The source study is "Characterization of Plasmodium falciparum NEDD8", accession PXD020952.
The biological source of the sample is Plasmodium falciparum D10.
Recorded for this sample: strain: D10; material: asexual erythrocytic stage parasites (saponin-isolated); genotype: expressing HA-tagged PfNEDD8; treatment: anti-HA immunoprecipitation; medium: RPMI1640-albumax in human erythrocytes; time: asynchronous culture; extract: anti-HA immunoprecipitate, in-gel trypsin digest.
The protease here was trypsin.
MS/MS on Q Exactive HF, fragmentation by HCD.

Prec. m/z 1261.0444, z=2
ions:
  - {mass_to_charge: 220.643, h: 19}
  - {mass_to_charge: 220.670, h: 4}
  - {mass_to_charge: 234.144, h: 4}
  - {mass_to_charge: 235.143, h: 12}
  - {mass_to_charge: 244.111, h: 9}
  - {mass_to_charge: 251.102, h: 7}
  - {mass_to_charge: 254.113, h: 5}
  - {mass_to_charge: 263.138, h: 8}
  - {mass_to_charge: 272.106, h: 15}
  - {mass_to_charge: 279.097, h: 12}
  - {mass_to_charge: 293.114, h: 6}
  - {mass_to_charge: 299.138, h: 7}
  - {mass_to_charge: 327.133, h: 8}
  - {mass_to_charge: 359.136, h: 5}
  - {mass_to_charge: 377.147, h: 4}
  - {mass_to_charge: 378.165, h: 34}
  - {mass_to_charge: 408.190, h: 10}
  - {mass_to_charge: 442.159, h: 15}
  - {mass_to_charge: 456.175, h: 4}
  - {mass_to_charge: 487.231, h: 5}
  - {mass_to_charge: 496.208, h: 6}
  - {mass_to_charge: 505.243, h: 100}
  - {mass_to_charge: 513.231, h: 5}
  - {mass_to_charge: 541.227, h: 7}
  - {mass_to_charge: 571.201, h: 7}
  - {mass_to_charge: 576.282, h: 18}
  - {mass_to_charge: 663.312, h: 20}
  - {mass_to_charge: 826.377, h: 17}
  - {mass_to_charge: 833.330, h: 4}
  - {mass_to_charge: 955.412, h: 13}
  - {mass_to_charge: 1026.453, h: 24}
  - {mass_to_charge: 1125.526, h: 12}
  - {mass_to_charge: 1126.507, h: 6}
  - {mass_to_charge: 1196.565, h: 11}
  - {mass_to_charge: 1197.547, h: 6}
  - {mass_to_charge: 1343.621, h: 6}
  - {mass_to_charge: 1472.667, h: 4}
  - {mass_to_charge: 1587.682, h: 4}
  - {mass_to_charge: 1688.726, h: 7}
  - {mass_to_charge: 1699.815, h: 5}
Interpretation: VYDYYETDEFAVAEYSAPC(pam)SK
Confidence: good, 90%
Intensity explained: 89%
Stretches of unproven order: V1-Y2, Y5-E6, S20-K21
Matched peaks: 505.243: y4, 378.165: b3, 1026.453: y9, 663.312: y6, 576.282: y5, 826.377: y7, 272.106: int PC(pam), 442.159: int YDY, 955.412: y8, 279.097: int YD, 235.143: a2, 1125.526: y10, 1196.565: y11, 408.190: y3, 244.111: int PC(pam)-CO, 263.138: b2, 327.133: int YY, 541.227: b4, 299.138: int YY-CO, 251.102: int YS, 1688.726: y15, 571.201: int DYYE, 293.114: int YE, 1343.621: y12, 359.136: int PC(pam)S, 513.231: a4, 487.231: y4-H2O, 1587.682: y14, 833.330: b6, 234.144: y2, 1472.667: y13, 456.175: int YYE